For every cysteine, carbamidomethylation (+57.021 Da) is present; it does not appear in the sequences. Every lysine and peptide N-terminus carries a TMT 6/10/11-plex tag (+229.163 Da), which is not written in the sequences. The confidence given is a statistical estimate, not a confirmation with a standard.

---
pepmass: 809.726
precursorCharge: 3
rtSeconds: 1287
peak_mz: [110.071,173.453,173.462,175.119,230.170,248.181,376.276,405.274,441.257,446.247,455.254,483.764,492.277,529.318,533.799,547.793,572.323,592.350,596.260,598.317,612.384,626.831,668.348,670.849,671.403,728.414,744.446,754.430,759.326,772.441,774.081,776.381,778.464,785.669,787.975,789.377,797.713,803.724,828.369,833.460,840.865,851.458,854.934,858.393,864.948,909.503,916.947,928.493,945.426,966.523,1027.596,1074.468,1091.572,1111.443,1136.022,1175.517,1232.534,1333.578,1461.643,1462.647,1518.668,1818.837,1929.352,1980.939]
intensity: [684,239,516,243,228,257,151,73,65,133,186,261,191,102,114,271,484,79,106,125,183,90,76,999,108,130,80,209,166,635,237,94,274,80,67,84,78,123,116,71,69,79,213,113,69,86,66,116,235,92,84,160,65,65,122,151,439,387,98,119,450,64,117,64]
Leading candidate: GGLDVTHGQTGTESVYCNFR (0.99)
Share of listed intensity explained: 56%; Protein match: Rap1 GTPase-activating protein 1 (RAP1GAP, P47736); Residues: 241-260; Species: Homo sapiens; Precursor neutral mass: 2426.156 Da; Residues the ladder does not order: G1-D4, V5-T6, C17-F19
Fragment ions:
  110.071 imm H
  175.119 y1
  230.170 tag ion
  446.247 b7-H2O++
  455.254 b7++
  483.764 b8++
  547.793 b9++
  572.323 b4
  596.260 y4
  598.317 b10++
  626.831 b11++
  668.348 b12-H2O++
  744.446 a6
  754.430 b6-H2O
  759.326 y5
  772.441 b6
  776.381 b14-H2O++
  803.724 precursor-H2O+++
  828.369 y14++
  858.393 y6
  909.503 b7
  945.426 y7
  966.523 b8
  1074.468 y8
  1175.517 y9
  1232.534 y10
  1333.578 y11
  1461.643 y12
  1462.647 y12 iso1
  1518.668 y13

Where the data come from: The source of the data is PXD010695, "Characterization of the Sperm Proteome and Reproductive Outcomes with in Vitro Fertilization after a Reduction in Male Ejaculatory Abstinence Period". The sample under study is from Homo sapiens. Protease for the digest: trypsin. MS/MS on Orbitrap Fusion, fragmentation by HCD.